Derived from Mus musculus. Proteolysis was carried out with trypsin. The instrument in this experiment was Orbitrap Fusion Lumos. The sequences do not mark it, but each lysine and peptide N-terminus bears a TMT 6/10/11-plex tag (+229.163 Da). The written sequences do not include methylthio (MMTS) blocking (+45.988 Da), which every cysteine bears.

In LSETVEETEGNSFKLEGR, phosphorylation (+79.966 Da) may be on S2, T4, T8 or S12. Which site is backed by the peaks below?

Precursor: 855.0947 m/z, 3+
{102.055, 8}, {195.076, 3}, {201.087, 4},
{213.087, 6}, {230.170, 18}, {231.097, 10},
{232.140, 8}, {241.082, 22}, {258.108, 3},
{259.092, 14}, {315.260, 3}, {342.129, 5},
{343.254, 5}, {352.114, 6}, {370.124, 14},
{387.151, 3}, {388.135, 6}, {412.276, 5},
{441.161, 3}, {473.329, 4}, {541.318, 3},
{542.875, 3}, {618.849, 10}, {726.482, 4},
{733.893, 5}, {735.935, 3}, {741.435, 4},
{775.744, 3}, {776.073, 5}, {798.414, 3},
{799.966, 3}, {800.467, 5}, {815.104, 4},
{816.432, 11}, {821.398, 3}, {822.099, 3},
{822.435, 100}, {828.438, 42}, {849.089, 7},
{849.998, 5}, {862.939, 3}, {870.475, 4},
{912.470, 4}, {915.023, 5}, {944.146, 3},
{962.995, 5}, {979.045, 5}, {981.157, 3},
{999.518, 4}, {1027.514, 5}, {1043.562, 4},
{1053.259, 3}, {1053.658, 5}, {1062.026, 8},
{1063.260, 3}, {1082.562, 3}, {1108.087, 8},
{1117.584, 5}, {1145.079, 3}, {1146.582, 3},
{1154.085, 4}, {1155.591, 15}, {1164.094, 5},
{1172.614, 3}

The site is S2, and the peptide is written LS(ph)ETVEETEGNSFKLEGR. A fit to y_15++ at 962.995 and y_16++ at 1027.514 is obtained with S2 and not with T4. When tested against y_11++ at 733.893, y_15++ at 962.995 and y_16++ at 1027.514, the placement at S2 holds and the placement at T8 does not. y_9++ at 618.849, y_11++ at 733.893 and y_15++ at 962.995 will fit S2 but will not fit S12.

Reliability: 99%
Peak labels: immonium E (102.055), cleaved tag (230.170), y_2+ (232.140), a_1+ (315.260), b_1+ (343.254), b_2-H3PO4+ (412.276), b_3-H3PO4+ (541.318), y_9++ (618.849), y_11++ (733.893), b_5-H3PO4+ (741.435), y_12++ (798.414), b_5-H2O+ (821.398), precursor-H3PO4+++ (822.435), precursor-H2O+++ (849.089), y_13++ (862.939), b_6-H3PO4+ (870.475), y_14++ (912.470), y_15++ (962.995), b_7-H3PO4+ (999.518), y_16++ (1027.514), y_17-H3PO4++ (1062.026), b_16-H3PO4++ (1117.584)